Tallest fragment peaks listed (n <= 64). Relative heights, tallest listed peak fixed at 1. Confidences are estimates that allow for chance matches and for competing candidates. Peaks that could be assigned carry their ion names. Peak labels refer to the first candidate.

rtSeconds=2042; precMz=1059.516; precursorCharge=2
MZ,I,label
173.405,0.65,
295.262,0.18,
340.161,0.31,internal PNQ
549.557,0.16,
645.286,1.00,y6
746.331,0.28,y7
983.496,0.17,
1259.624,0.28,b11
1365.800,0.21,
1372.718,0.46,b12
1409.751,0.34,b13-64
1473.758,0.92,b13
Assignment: KLAM[+15.9949]LIEEEEGLTPNQASE, toss-up, 60%
Neutral mass: 2117.017 Da

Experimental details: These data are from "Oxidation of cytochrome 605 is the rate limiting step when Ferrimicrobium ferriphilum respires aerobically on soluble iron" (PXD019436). The specimen is from Ferrimicrobium acidiphilum DSM 19497. Experimental condition: strain: DSM 19497; material: cells. Enzyme used for proteolysis: trypsin. Fragmentation: HCD; instrument: Orbitrap Fusion.